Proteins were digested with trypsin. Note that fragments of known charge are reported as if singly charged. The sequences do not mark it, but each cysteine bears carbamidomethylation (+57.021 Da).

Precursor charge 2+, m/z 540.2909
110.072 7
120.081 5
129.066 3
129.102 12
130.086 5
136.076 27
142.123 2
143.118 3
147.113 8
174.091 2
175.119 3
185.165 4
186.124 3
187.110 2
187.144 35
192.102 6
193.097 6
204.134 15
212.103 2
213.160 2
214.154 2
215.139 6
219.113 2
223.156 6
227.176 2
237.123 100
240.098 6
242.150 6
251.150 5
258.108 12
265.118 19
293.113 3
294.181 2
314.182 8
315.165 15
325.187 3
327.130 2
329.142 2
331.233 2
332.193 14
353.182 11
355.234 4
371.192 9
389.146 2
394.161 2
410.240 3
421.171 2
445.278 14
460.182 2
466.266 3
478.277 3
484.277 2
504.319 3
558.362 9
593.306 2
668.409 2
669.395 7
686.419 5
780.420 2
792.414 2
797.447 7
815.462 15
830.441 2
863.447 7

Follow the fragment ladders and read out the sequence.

Precursor m/z 540.2909 at 2+ works out to 1078.567 Da neutral mass.

Reading from the C-terminal end, the y series starts at water plus a proton (19.018):
y1 147.113: +128.095 = K
y2 204.134: +57.021 = G
y3 332.193: +128.059 = Q
y4 445.278: +113.085 = L/I
y5 558.362: +113.084 = L/I
y6 686.419: +128.057 = Q
y7 815.462: +129.043 = E
Gap from the last y ion to MH+: 264.11 = possibly T + Y (order not shown)

b series, read from the N-terminus, starting from a proton (1.007):
b2 265.118: +264.111 = possibly T + Y (order not shown)
b3 394.161: +129.043 = E

Reading, N- to C-terminus: (264.111 Da)EQLLQGK (unresolved stretches are given as masses). Mass does not tell L from I, so L stands for either.

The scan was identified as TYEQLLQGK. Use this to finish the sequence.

264.111: TY, 264.111 by calculation
The peptide's calculated mass is 1078.566 Da.

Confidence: confident
Peak annotations:
- a2, 237.123
- immonium Y, 136.076
- b2, 265.118
- y2, 204.134
- y7, 815.462
- y3-NH3, 315.165
- y3, 332.193
- y4, 445.278
- y1-H2O, 129.102
- internal-EQ, 258.108
- internal-EQL-H2O, 353.182
- y5, 558.362
- internal-EQL, 371.192
- y1, 147.113
- y3-H2O, 314.182
- y6-NH3, 669.395
- y7-H2O, 797.447
- internal-EQ-H2O, 240.098
- internal-QL, 242.150
- y1-NH3, 130.086
- y6, 686.419
- internal-QLL, 355.234
- internal-YE, 293.113
- y2-H2O, 186.124
- internal-YEQ, 421.171
- internal-EQLL, 484.277
- b3, 394.161
- internal-LL, 227.176
- internal-QL-CO, 214.154
- y2-NH3, 187.110